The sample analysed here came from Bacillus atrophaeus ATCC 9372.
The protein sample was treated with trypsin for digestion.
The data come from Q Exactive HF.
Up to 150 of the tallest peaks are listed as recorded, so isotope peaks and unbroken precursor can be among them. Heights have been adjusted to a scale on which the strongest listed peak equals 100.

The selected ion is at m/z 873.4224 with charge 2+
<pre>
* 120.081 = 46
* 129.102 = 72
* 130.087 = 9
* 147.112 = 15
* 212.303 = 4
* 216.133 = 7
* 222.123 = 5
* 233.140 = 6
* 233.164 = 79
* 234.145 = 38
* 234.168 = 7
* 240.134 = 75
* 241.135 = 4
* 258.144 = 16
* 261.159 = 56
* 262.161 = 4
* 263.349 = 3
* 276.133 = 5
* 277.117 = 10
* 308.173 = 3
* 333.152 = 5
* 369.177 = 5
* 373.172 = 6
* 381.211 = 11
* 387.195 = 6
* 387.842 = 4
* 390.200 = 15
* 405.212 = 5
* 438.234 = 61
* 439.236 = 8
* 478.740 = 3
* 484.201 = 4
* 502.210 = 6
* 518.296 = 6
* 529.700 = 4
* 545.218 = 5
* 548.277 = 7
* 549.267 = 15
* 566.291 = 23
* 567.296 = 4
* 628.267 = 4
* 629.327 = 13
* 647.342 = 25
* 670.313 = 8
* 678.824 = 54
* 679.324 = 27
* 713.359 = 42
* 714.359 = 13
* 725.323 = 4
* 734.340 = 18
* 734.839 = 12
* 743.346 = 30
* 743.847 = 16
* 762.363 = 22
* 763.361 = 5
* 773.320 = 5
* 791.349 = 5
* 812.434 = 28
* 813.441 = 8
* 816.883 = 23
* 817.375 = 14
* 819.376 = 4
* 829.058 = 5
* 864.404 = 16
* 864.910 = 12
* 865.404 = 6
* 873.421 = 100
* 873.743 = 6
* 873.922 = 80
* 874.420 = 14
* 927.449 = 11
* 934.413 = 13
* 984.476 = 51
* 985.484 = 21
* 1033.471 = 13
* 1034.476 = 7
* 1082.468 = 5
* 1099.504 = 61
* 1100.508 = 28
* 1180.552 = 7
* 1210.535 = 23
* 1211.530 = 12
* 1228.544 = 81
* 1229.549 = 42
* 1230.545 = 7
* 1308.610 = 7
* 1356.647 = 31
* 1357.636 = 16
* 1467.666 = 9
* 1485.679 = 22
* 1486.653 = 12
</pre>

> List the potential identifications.
LFEKEDGDVFQGFSK
Posterior probability: 99%

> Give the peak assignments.
immonium F 120.08 | y(1)-H2O 129.10 | y(1)-NH3 130.09 | y(1) 147.11 | y(2)-H2O 216.13 | a(2) 233.16 | y(2) 234.15 | a(2) iso1 234.17 | internal EK-H2O 240.13 | internal EK-H2O iso1 241.14 | internal EK 258.14 | b(2) 261.16 | b(2) iso1 262.16 | internal FQ 276.13 | internal FE 277.12 | internal FQG 333.15 | internal KED 373.17 | y(3) 381.21 | b(3) 390.20 | internal FEK 405.21 | y(4) 438.23 | y(4) iso1 439.24 | internal EKED 502.21 | b(4) 518.30 | y(5)-H2O 548.28 | y(5)-NH3 549.27 | y(5) 566.29 | y(5) iso1 567.30 | b(5)-H2O 629.33 | b(5) 647.34 | y(12)-NH3(2+) 670.31 | y(12)(2+) 678.82 | y(12)(2+) iso1 679.32 | y(6) 713.36 | y(6) iso1 714.36 | y(13)-H2O(2+) 734.34 | y(13)-H2O(2+) iso1 734.84 | y(13)(2+) 743.35 | y(13)(2+) iso1 743.85 | b(6) 762.36 | b(6) iso1 763.36 | y(7) 812.43 | y(7) iso1 813.44 | y(14)(2+) 816.88 | b(7) 819.38 | precursor-H2O(2+) 864.40 | precursor-H2O(2+) iso1 864.91 | precursor(2+) 873.42 | precursor(2+) iso1 873.92 | precursor(2+) iso2 874.42 | y(8) 927.45 | b(8) 934.41 | y(9) 984.48 | y(9) iso1 985.48 | b(9) 1033.47 | b(9) iso1 1034.48 | y(10)-NH3 1082.47 | y(10) 1099.50 | y(10) iso1 1100.51 | b(10) 1180.55 | y(11)-H2O 1210.54 | y(11)-H2O iso1 1211.53 | y(11) 1228.54 | y(11) iso1 1229.55 | y(11) iso2 1230.55 | b(11) 1308.61 | y(12) 1356.65 | y(13)-H2O 1467.67 | y(13) 1485.68

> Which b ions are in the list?
b2, b3, b4, b5, b6, b7, b8, b9, b10 and b11.

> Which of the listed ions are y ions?
y1, y2, y3, y4, y5, y6, y7, y8, y9, y10, y11, y12, y13 and y14.

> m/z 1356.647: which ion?
At m/z 1356.647 the ion is y(12), which denotes the last 12 residues (KEDGDVFQGFSK), charge 1+.